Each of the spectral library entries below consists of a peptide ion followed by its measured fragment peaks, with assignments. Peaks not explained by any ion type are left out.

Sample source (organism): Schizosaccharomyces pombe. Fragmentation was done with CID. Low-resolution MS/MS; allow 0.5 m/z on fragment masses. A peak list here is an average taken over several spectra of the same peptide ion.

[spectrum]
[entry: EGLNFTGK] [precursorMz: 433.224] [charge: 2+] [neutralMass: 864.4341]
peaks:
186.1;4 "y2-H2O"
204.2;19 "y2"
282.1;4 "b3-H2O"
287.2;3 "y3-H2O"
305.3;38 "y3"
396.1;22 "b4-H2O"
424.2;100 "prec-H2O 2+"
452.3;34 "y4"
453.2;4 "y4 isotope"
543.2;40 "b5-H2O"
549.3;8 "y5-NH3"
566.3;10 "y5"
644.2;13 "b6-H2O"
679.4;2 "y6"
How sure: almost certain

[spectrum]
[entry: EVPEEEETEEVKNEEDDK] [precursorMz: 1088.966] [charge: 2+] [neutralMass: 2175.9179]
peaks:
506.2;24 "y4"
695.3;27 "b6-H2O"
731.3;30 "y6-H2O"
749.3;69 "y6"
797.6;28 "y13 2+"
859.4;53 "y7-H2O"
862.0;24 "y14 2+"
877.5;100 "y7"
925.3;23 "b8-H2O"
1105.5;27 "y9"
1234.6;30 "y10"
1300.6;28 "b11"
1335.7;76 "y11"
1464.7;40 "y12"
1897.9;58 "b16-H2O"
1898.8;32 "b16-H2O isotope"
1915.9;35 "b16"
How sure: almost certain

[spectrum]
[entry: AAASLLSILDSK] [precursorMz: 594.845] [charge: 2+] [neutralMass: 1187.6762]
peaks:
234.2;13 "y2"
349.2;48 "y3"
396.2;13 "b5-H2O"
414.3;13 "b5"
462.3;20 "y4"
523.9;11 "y10 2+"
527.4;29 "b6"
575.4;19 "y5"
585.7;100 "prec-H2O 2+"
662.4;63 "y6"
663.3;10 "y6 isotope"
709.4;18 "b8-H2O"
727.4;11 "b8"
775.5;64 "y7"
840.5;32 "b9"
955.5;11 "b10"
975.5;10 "y9"
How sure: almost certain